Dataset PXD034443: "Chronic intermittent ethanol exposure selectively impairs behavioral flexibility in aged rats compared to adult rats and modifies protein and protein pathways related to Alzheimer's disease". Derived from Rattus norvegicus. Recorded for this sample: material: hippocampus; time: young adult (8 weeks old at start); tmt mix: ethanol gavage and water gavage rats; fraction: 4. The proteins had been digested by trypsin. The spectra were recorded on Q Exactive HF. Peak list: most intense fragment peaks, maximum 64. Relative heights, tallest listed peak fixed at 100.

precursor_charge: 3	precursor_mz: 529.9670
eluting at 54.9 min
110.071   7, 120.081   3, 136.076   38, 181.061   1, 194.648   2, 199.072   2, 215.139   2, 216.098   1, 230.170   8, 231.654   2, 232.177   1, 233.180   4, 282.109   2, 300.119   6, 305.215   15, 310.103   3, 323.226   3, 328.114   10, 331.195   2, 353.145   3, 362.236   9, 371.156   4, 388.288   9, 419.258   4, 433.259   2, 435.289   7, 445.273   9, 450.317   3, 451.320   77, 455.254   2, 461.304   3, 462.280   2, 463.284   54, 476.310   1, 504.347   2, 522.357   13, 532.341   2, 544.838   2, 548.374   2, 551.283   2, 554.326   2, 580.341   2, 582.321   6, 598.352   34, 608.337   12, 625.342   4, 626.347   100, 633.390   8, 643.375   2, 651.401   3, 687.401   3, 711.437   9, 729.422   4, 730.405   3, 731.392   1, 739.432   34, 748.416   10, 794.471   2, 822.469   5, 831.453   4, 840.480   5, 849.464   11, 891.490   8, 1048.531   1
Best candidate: (tmtpro)-GTYLTN(-nh3)EAK(tmtpro)
Posterior probability: 90%
Molecular formula: C59[13C]14H116N12[15N]4O22; Calculated monoisotopic mass: 1586.8801 Da; Precursor mass error: -0.6 ppm; Intensity explained: 81%; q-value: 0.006; Protein match: Cell adhesion molecule 2 (Cadm2, Q1WIM2); Protein's organism: Rattus norvegicus; Order not fixed by the main ion series: none
Peak assignments: 451.320 y1, 522.357 y2, 651.401 y3, 748.416 y4, 849.464 y5, 362.236 b1, 463.284 b2, 626.347 b3, 739.432 b4, 840.480 b5, 504.347 y2-H2O, 633.390 y3-H2O, 730.405 y4-H2O, 731.392 y4-NH3, 831.453 y5-H2O, 445.273 b2-H2O, 608.337 b3-H2O, 822.469 b5-H2O, 1048.531 b7-H2O, 435.289 a2, 598.352 a3, 711.437 a4, 181.061 internal TN(-nh3)-H2O, 199.072 internal TN(-nh3), 215.139 internal LT, 310.103 internal TN(-nh3)E-H2O, 328.114 internal TN(-nh3)E, 136.076 imm Y, 305.215 whole tag